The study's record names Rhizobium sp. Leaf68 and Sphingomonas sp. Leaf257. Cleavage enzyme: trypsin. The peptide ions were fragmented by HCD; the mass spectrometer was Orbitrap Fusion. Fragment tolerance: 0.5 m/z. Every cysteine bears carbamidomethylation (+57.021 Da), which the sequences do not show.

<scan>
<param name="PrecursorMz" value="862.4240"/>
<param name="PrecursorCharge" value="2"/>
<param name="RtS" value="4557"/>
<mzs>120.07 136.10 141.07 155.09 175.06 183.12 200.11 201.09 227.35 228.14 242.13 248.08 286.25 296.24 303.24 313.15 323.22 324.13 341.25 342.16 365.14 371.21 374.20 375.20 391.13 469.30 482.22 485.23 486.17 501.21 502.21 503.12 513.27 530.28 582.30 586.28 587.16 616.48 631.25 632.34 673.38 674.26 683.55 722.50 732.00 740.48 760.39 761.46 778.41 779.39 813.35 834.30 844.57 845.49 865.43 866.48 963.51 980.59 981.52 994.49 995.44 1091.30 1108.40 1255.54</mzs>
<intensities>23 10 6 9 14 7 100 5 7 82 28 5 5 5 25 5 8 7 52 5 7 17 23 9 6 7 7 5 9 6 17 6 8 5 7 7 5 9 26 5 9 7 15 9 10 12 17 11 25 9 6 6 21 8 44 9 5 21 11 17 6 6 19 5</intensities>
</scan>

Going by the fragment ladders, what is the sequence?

Precursor at m/z 862.4240 and 2+, hence neutral mass 1722.833 Da.

Beginning at water plus a proton (19.018), read the y ions from the C-terminus:
y1 175.06: +156.04 = R
y 303.24: +128.18 = a gap, perhaps K/Q, or A + G
y 374.20: +70.96 = A
y 502.21: +128.01 = K/Q
y 631.25: +129.04 = E
y 778.41: +147.16 = F
y 865.43: +87.02 = S
y 994.49: +129.06 = E
y 1108.40: +113.91 = N
y 1255.54: +147.14 = F
Subtract the last y ion from the whole peptide (MH+): 468.30 = a stretch that the mass alone does not identify

Start at 1.007 (a proton) and follow the b series from the N-terminus:
b2 228.14: +227.13 = a gap, perhaps A + R, or K/Q + V, or L/I + N
b3 341.25: +113.11 = L/I
b4 469.30: +128.05 = K/Q
b5 616.48: +147.18 = F

Putting the steps together: <gap 227.13>L(K/Q)FNESFE(K/Q)A<gap 128.18>R. This is not a full sequence. Leu and Ile weigh the same, so both are written L.

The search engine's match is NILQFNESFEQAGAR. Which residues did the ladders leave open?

The gap of 227.13 is NI, calculated 227.127.
The gap of 128.18 is GA, calculated 128.059.
The whole peptide comes to 1722.833 Da, against 1722.833 measured.

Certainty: 99%
Fragment annotation: 120.07 (immonium F) | 175.06 (y1+) | 200.11 (a2+) | 228.14 (b2+) | 286.25 (y3-NH3+) | 303.24 (y3+) | 313.15 (a3+) | 323.22 (b3-H2O+) | 341.25 (b3+) | 374.20 (y4+) | 469.30 (b4+) | 485.23 (y5-NH3+) | 502.21 (y5+) | 503.12 (y5+ iso1) | 616.48 (b5+) | 631.25 (y6+) | 632.34 (y6+ iso1) | 683.55 (y12-H2O++) | 760.39 (y7-H2O+) | 761.46 (y7-H2O+ iso1) | 778.41 (y7+) | 779.39 (y7+ iso1) | 865.43 (y8+) | 866.48 (y8+ iso1) | 994.49 (y9+) | 995.44 (y9+ iso1) | 1108.40 (y10+) | 1255.54 (y11+)